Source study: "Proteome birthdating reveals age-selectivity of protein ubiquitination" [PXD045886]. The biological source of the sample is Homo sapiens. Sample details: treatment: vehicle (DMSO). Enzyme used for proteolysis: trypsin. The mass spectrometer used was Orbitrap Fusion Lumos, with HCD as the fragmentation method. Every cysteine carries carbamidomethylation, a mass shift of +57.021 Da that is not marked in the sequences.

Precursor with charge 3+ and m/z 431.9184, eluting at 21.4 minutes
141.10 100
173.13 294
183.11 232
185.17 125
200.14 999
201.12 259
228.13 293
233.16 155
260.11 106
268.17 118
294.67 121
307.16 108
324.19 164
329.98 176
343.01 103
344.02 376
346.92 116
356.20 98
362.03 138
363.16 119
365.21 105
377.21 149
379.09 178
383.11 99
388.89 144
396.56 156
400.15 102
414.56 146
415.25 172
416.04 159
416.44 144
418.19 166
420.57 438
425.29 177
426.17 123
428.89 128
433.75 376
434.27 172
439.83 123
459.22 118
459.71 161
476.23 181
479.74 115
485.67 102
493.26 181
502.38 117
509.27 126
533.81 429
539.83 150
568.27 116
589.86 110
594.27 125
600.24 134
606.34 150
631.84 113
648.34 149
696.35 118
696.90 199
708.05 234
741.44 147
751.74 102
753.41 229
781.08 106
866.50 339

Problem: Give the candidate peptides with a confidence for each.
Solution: NITVLFLHSNK[Label:13C(6)15N(2)]
Estimated probability: 0.99

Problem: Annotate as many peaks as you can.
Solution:
  356.20 y3
  493.26 y4
  606.34 y5
  753.41 y6
  377.21 y6(2+)
  866.50 y7
  433.75 y7(2+)
  533.81 y9(2+)
  228.13 b2
  294.67 y5-H2O(2+)
  200.14 a2

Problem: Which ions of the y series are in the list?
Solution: y3, y4, y5, y6, y7 and y9.

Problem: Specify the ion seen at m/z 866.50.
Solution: m/z 866.50 is due to y7, that is, the last 7 residues (LFLHSNK), charge 1+.

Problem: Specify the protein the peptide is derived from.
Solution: Erbin (ERBIN, Q96RT1), residues 346 to 356.